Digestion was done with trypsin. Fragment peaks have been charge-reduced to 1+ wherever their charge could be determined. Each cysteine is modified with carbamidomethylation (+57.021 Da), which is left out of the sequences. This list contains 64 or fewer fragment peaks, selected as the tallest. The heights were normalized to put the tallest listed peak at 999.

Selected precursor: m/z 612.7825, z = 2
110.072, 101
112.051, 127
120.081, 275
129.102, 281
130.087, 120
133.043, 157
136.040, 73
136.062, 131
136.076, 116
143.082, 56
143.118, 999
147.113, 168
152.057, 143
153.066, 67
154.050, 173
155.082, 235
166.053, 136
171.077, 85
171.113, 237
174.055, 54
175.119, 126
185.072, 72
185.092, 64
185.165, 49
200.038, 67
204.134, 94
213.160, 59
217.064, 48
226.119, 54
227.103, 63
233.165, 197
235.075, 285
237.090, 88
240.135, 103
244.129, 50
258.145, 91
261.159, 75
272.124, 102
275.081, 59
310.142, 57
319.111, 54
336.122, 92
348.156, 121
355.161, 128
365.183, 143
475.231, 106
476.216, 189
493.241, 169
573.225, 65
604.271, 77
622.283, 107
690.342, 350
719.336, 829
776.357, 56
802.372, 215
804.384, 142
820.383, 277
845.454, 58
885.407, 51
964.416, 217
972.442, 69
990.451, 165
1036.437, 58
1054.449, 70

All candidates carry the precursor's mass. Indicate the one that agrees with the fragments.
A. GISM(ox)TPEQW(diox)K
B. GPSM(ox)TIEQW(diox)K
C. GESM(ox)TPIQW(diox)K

A

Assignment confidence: 90%
Annotated peaks:
ion	m/z
y1-H2O	129.102
y1-NH3	130.087
a2	143.118
y1	147.113
b2	171.113
int(SM(ox)-H2O)	217.064
int(PE)	227.103
int(SM(ox))	235.075
b3-H2O	240.135
b3	258.145
int(SM(ox)T)	336.122
y2-NH3	348.156
int(PEQ)	355.161
y2	365.183
y3-H2O	475.231
y3-NH3	476.216
y3	493.241
p-NH3^2	604.271
y4	622.283
y5	719.336
y6-H2O	802.372
y6	820.383
y8-CH4SO	990.451
y8-H2O	1036.437
y8	1054.449